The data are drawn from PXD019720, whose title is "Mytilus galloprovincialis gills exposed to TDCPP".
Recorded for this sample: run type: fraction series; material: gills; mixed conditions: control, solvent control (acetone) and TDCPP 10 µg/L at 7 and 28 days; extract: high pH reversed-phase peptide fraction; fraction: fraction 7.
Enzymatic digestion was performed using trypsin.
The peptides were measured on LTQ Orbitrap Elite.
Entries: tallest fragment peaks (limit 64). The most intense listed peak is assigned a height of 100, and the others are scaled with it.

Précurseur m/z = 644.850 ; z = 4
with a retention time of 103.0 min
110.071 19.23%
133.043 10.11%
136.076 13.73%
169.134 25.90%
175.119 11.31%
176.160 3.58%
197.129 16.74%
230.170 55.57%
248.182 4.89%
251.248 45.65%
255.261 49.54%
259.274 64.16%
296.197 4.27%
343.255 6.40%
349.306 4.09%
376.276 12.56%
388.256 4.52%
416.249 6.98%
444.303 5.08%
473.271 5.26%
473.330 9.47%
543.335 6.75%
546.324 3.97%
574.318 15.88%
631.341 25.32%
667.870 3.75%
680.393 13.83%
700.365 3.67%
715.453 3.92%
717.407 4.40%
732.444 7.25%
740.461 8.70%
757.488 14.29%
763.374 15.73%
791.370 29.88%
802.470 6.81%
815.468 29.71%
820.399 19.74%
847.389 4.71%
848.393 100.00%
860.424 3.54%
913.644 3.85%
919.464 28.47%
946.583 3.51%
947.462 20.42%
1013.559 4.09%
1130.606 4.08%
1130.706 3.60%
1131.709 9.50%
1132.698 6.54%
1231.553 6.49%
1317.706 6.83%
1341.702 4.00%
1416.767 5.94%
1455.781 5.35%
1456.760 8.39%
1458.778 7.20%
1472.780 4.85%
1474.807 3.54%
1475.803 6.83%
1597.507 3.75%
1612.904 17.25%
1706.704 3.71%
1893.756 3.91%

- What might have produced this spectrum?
  (+229.16)-WGTGC(+57.02)GVPVVYEERPQK(+229.16)R (secure)

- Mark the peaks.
  imm(C(cam)) = 133.04 | imm(Y) = 136.08 | y_1 = 175.12 | whole tag = 230.17 | VPV internal = 296.20 | a_1 = 388.26 | b_1 = 416.25 | b_2 = 473.27 | a_3 = 546.32 | b_3 = 574.32 | b_4 = 631.34 | y_8²⁺ = 667.87 | y_9²⁺ = 717.41 | y_4-NH3 = 740.46 | y_4 = 757.49 | a_5 = 763.37 | b_5 = 791.37 | y_11²⁺ = 815.47 | a_6 = 820.40 | b_6 = 848.39 | a_7 = 919.46 | b_7 = 947.46 | y_8-NH3 = 1317.71 | y_11-NH3 = 1612.90

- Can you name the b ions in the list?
  b1, b2, b3, b4, b5, b6 and b7.